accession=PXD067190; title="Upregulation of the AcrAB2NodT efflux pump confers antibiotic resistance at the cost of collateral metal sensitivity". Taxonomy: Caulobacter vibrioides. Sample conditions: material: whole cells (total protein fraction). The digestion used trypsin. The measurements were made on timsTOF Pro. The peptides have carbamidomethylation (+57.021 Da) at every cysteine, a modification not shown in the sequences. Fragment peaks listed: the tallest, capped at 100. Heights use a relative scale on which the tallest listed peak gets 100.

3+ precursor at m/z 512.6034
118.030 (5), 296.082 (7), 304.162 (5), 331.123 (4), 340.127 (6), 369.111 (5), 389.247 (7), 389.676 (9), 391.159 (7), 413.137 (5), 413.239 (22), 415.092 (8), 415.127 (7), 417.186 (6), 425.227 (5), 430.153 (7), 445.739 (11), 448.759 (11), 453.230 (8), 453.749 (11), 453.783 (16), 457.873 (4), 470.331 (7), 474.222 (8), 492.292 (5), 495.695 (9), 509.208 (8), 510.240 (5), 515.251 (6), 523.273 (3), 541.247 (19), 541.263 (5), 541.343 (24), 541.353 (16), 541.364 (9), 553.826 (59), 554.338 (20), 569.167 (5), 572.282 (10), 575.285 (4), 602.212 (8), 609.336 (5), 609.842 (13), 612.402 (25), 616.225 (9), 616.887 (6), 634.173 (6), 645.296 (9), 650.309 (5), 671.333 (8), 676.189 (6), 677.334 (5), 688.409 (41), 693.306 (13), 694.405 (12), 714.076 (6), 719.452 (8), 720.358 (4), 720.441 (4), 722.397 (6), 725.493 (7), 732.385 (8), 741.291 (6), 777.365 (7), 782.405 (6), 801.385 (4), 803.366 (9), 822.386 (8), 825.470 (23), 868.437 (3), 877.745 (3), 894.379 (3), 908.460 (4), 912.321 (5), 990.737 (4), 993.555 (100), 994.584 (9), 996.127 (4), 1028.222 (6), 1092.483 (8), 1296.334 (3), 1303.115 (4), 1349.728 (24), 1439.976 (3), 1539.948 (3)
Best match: ADDQLPAHFGVLPR (99%)
Molecular formula: C69H106N20O20; Precursor mass error: -0.6 ppm; Share of listed intensity explained: 38%; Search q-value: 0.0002; Neutral mass: 1534.788 Da
Annotation: 541.343 -> y5, 688.409 -> y6, 825.470 -> y7, 413.239 -> y7^2, 448.759 -> y8^2, 993.555 -> y9, 553.826 -> y10^2, 1349.728 -> y12, 430.153 -> b4, 609.336 -> y11-NH3^2, 304.162 -> int. FGV, 510.240 -> int. PAHFG